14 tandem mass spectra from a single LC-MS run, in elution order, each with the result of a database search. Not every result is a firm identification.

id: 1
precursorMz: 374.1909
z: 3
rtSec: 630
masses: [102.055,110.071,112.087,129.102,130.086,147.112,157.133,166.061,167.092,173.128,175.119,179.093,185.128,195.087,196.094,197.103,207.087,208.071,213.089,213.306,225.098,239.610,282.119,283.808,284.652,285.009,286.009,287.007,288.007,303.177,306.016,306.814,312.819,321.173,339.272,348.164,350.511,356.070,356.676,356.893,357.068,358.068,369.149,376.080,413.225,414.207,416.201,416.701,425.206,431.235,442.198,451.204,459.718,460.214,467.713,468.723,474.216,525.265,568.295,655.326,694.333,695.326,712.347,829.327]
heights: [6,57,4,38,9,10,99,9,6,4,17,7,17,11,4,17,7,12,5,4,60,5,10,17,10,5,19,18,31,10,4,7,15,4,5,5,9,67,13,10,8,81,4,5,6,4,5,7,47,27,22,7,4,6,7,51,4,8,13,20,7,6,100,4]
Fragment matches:
mz,ion
110.071,imm. H
112.087,imm. R-NH3
157.133,a2
167.092,internal HG-CO
175.119,y1
185.128,b2
195.087,internal HG
197.103,internal SH-CO
207.087,internal SH-H2O
225.098,internal SH
282.119,internal SHG
283.808,y7 3+
284.652,y4 2+
303.177,y2
312.819,y8 3+
348.164,y6-NH3 2+
350.511,y9 3+
356.676,y6 2+
369.149,internal SHGS
413.225,y3-H2O
414.207,y3-NH3
416.201,y7-H2O 2+
425.206,y7 2+
431.235,y3
459.718,y8-H2O 2+
460.214,y8-NH3 2+
468.723,y8 2+
525.265,y9 2+
568.295,y4
655.326,y5
694.333,y6-H2O
695.326,y6-NH3
712.347,y6
Leading candidate: ALSHGSHQQR, 0.99

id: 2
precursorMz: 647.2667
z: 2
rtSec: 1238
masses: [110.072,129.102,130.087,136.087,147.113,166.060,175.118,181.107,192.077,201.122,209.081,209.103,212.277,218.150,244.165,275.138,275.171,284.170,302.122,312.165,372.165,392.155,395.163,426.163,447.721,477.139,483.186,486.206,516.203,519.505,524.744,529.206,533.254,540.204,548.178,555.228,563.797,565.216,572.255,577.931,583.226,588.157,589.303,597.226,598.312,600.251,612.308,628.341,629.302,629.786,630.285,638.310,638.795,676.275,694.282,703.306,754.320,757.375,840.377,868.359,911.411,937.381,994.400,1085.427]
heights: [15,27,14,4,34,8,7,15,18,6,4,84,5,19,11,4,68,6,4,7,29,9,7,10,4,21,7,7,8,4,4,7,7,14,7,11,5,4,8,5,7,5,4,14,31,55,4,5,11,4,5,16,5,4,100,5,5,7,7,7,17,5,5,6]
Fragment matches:
mz,ion
110.072,imm. H
129.102,y1-H2O
130.087,y1-NH3
147.113,y1
181.107,a2
201.122,y2-NH3
209.103,b2
218.150,y2
275.171,y3
372.165,b3
392.155,internal YGGN
426.163,y4
477.139,internal PGGGC[Trioxidation]G
483.186,y5
486.206,b5
540.204,y6
565.216,b13-H2O 2+
572.255,a6
583.226,b6-NH3
597.226,y7
600.251,b6
694.282,y8
754.320,b8
840.377,a10
868.359,b10
1085.427,y12
Leading candidate: AHYGGNPGGGC[Trioxidation]GAK, 0.90

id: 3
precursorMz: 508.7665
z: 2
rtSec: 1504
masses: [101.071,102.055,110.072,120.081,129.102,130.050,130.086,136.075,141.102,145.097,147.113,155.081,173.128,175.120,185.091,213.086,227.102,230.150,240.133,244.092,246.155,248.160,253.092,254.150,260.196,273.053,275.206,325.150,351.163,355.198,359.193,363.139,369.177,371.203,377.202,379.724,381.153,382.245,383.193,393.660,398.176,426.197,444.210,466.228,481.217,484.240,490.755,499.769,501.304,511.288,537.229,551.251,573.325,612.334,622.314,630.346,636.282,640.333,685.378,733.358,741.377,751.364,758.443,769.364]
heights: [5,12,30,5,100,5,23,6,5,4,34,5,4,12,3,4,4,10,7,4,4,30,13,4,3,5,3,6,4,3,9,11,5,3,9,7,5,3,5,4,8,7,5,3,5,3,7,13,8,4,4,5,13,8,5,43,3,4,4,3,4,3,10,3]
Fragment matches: -
Leading candidate: no reliable match

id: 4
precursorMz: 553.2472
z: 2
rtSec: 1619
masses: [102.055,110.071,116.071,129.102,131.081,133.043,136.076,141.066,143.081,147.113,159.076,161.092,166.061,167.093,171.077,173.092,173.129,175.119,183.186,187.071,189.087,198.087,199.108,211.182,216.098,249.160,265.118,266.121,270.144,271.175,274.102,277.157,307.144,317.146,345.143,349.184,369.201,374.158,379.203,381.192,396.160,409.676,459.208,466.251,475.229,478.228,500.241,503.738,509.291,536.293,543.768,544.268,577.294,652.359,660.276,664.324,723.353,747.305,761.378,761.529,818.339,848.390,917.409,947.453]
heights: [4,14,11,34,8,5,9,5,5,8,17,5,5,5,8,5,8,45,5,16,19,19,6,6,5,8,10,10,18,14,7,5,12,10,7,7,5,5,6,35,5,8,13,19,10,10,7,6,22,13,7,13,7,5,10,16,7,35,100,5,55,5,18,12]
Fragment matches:
mz,ion
110.071,imm. H
133.043,imm. C(cam)
161.092,a2
171.077,b2-H2O
175.119,y1
189.087,b2
270.144,b3-H2O
369.201,y2
374.158,y5 2+
409.676,y6 2+
459.208,y7 2+
500.241,y3
660.276,y4
747.305,y5
818.339,y6
917.409,y7
Leading candidate: STVASC[Carbamidomethyl]MH[Carbamidomethyl]R, 0.75

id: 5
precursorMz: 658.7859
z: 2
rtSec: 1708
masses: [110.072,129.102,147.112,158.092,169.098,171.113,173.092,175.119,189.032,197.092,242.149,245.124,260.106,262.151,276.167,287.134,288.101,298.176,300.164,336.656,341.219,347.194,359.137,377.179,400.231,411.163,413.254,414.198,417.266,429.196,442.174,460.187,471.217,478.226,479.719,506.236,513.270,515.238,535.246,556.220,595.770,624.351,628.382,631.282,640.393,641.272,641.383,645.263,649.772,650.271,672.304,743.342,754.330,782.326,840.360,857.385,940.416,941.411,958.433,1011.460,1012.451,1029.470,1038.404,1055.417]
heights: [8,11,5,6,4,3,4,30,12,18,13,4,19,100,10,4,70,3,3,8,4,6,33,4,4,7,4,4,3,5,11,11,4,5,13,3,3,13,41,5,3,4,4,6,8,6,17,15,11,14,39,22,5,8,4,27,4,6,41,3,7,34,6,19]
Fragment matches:
mz,ion
110.072,imm. H
158.092,y1-NH3
171.113,internal VA
173.092,internal AT
175.119,y1
189.032,b1
245.124,y2-NH3
260.106,a2
262.151,y2
287.134,internal ATN
288.101,b2
336.656,y6 2+
359.137,b3
377.179,y3
411.163,internal HGTD
429.196,y8 2+
442.174,b4-H2O
460.187,b4
478.226,y4
479.719,y9 2+
506.236,y10-H2O 2+
515.238,y10 2+
535.246,y5
556.220,b5-H2O
645.263,b6
650.271,precursor-NH3 2+
672.304,y6
743.342,y7
754.330,a7
782.326,b7
840.360,y8-NH3
857.385,y8
940.416,y9-H2O
941.411,y9-NH3
958.433,y9
1011.460,y10-H2O
1012.451,y10-NH3
1029.470,y10
1055.417,b10
Leading candidate: [Formyl]-C[Carbamidomethyl]VATNAHGTDSR, 0.90

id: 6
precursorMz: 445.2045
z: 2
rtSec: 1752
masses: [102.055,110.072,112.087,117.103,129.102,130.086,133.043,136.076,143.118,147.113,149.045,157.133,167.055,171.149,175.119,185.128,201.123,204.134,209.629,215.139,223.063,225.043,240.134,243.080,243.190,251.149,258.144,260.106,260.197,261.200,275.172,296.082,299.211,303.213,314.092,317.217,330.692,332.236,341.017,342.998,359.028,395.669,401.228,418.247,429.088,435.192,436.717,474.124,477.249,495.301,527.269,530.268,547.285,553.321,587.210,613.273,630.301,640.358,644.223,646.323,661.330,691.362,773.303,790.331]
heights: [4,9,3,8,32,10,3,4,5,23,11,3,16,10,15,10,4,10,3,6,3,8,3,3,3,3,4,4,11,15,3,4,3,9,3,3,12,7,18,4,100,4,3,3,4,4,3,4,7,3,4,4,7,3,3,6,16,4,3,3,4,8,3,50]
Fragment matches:
mz,ion
110.072,imm. H
129.102,y1-H2O
130.086,y1-NH3
133.043,imm. C(cam)
147.113,y1
204.134,y2
260.106,b2
317.217,y3
395.669,y6 2+
474.124,internal C[Carbamidomethyl]H[Oxidation]C[Carbamidomethyl]
477.249,y4
613.273,y5-NH3
630.301,y5
773.303,y6-NH3
790.331,y6
Leading candidate: VC[Carbamidomethyl]H[Oxidation]C[Carbamidomethyl]LGK, 0.90

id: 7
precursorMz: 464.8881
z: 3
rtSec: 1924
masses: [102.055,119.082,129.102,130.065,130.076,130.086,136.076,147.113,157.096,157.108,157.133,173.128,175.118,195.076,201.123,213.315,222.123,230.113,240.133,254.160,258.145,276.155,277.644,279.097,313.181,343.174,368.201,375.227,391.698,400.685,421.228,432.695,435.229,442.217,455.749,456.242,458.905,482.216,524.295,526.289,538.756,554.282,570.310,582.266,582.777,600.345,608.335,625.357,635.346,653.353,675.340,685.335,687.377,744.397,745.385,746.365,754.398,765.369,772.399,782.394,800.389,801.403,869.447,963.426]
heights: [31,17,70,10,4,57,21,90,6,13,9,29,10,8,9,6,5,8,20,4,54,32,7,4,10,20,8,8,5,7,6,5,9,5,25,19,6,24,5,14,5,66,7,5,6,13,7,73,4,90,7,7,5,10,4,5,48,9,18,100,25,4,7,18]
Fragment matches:
mz,ion
136.076,imm. Y
157.108,y1-H2O
175.118,y1
230.113,b2
343.174,y5 2+
400.685,y6 2+
442.217,y3
482.216,y7 2+
538.756,y8 2+
570.310,y4
685.335,y5
963.426,y7
Leading candidate: TQSIYDDKNH[Oxidation]R, 0.40

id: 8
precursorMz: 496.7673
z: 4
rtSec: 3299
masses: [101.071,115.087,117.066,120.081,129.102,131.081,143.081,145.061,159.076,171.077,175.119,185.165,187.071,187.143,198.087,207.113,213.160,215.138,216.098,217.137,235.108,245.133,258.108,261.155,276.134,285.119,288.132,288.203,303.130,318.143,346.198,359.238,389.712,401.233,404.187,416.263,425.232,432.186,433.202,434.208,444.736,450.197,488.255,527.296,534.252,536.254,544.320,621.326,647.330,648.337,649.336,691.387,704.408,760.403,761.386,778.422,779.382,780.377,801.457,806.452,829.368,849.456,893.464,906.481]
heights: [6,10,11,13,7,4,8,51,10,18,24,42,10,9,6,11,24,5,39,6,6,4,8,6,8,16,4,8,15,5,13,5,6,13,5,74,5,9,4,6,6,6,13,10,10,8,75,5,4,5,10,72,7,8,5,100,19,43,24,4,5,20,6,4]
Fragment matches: -
Leading candidate: no reliable match

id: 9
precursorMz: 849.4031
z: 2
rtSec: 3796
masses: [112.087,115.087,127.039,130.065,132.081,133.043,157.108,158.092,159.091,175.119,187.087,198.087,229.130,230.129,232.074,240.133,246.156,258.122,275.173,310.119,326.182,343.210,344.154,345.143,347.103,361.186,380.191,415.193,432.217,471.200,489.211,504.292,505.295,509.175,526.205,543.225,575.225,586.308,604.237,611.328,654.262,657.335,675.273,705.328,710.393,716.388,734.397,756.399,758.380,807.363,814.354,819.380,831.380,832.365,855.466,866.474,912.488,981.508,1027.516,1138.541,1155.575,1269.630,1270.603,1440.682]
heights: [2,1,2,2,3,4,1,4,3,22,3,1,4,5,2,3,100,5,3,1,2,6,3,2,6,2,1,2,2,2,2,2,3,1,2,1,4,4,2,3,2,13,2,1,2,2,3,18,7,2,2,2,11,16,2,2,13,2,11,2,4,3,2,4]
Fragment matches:
mz,ion
112.087,imm. R-NH3
157.108,y1-H2O
158.092,y1-NH3
159.091,imm. W
175.119,y1
229.130,y2-NH3
230.129,a2
246.156,y2
258.122,b2
326.182,y3-NH3
343.210,y3
526.205,b5-NH3
543.225,b5
654.262,b6-NH3
657.335,y6
756.399,y7
855.466,y8
912.488,y9
1027.516,y10
1138.541,y11-NH3
1155.575,y11
1440.682,y14
Leading candidate: AWGNNQDGVVAS[Formyl]QPAR, 0.85

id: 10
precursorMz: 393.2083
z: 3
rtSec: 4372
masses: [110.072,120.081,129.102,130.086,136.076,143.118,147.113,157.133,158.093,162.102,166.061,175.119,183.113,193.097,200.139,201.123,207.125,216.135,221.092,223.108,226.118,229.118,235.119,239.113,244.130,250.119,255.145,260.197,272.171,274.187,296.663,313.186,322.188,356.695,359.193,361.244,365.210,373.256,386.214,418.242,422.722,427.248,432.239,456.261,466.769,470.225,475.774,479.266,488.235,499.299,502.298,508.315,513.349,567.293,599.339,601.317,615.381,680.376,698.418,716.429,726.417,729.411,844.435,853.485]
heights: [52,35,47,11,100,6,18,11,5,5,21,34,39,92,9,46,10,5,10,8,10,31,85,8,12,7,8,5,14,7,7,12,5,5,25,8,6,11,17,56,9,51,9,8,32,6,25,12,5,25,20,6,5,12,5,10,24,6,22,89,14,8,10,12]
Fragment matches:
mz,ion
129.102,y1-H2O
130.086,y1-NH3
136.076,imm. Y
147.113,y1
193.097,a2
221.092,b2
244.130,y2-H2O
356.695,y6-NH3 2+
359.193,y3
365.210,y6 2+
422.722,y7 2+
470.225,y4-H2O
479.266,y8 2+
488.235,y4
601.317,y5
729.411,y6
844.435,y7
Leading candidate: GYLDKLEPS[Formyl]K, 0.75

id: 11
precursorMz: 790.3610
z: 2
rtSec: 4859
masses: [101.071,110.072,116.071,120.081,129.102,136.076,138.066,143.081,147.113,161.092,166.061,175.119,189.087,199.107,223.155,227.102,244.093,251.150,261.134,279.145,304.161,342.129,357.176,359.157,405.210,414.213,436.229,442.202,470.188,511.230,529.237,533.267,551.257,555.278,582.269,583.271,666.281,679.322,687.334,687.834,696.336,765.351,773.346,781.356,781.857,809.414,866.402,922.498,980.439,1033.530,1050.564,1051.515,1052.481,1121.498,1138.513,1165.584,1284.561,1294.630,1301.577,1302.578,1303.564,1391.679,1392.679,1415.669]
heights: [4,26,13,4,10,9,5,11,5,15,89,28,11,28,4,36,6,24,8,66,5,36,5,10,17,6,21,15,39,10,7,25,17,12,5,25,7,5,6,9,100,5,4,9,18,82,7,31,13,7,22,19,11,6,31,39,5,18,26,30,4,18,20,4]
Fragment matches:
mz,ion
110.072,imm. H
120.081,imm. F
136.076,imm. Y
138.066,a1
166.061,b1
175.119,y1
251.150,a2
261.134,b2-H2O
279.145,b2
414.213,a3
436.229,y3
442.202,b3
511.230,b4-H2O
529.237,b4
551.257,y4
582.269,b5-H2O
666.281,y5
765.351,y6
781.356,precursor-H2O 2+
866.402,y7
980.439,y8
1121.498,y10-NH3
1138.513,y10
1284.561,y11-NH3
1301.577,y11
1302.578,y11 isotope
Leading candidate: [Formyl]-HLYSANTVDDFNR, 0.85

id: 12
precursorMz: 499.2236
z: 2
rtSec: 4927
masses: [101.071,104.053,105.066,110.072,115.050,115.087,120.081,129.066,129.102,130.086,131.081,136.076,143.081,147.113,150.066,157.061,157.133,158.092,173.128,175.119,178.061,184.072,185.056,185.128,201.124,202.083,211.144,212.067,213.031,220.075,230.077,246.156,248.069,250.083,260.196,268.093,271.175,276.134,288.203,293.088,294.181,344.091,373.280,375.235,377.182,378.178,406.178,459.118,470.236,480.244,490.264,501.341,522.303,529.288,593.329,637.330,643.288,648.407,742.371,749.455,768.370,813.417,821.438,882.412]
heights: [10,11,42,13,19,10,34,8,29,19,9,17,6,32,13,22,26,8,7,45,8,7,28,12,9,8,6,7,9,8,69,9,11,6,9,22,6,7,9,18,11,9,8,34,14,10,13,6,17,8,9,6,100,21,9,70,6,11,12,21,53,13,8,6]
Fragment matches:
mz,ion
104.053,imm. M
120.081,imm. F
158.092,y1-NH3
173.128,internal SI-CO
175.119,y1
201.124,internal SI
202.083,a2
212.067,b2-H2O
230.077,b2
271.175,y2-NH3
288.203,y2
344.091,b3-NH3
375.235,y3
459.118,b4-NH3
522.303,y4
637.330,y5
768.370,y6
882.412,y7
Leading candidate: N[Deamidated]NMDFSIR, 0.65; NN[Deamidated]MDFSIR, 0.30
The doubt is over which residue is modified.

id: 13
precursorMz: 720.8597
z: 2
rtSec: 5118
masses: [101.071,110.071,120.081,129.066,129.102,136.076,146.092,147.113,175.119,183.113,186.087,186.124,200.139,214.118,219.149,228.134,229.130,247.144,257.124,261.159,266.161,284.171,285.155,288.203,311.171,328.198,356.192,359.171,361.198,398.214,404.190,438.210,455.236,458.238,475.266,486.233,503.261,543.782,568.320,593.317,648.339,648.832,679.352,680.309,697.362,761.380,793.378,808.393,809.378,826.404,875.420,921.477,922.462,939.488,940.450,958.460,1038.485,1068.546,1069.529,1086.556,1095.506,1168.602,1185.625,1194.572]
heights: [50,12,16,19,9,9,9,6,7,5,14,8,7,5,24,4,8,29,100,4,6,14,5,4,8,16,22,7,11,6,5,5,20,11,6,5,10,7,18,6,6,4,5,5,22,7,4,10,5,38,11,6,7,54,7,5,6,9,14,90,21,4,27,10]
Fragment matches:
mz,ion
120.081,imm. F
136.076,imm. Y
175.119,y1
219.149,a2
247.144,b2
288.203,y2
328.198,b3-H2O
438.210,y8 2+
761.380,y7
875.420,y8
1038.485,y9
1095.506,y10
1194.572,y11
Leading candidate: VFVGYNS[Formyl]TGAELR, 0.55; VFVGYNST[Formyl]GAELR, 0.30
The doubt is over which residue is modified.

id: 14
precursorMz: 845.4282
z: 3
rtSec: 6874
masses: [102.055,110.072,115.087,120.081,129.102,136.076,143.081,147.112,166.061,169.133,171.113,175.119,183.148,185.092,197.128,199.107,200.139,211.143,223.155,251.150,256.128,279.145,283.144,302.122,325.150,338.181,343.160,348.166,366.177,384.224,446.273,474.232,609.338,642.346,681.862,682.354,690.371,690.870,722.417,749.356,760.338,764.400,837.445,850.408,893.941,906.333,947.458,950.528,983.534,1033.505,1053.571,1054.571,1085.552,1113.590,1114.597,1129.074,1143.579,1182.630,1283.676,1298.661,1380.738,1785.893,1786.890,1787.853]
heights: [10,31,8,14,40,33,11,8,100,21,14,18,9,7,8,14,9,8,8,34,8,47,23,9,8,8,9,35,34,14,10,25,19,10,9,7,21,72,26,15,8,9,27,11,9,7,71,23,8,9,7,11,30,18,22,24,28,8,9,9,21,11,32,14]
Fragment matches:
mz,ion
102.055,imm. E
110.072,imm. H
120.081,imm. F
136.076,imm. Y
166.061,b1
171.113,internal GI
175.119,y1
185.092,internal SP
200.139,internal AK
251.150,a2
256.128,internal PSA
279.145,b2
338.181,a3
343.160,internal SPSA
348.166,b3-H2O
366.177,b3
384.224,internal PSAK
446.273,y4
609.338,y5
722.417,y6
837.445,y7
950.528,y8
1113.590,y9
1114.597,y9 isotope
1298.661,y11
1785.893,y15
Leading candidate: [Formyl]-HISPSAKPFENGQYLDIYGITR, 0.85

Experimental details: The sample comes from Mus musculus. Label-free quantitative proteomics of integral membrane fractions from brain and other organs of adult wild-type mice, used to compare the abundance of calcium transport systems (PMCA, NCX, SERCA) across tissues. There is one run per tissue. Sample conditions: genotype: wild type; material: forebrain; extract: integral membrane fraction (carbonate-extracted); time: adult. The protease here was trypsin.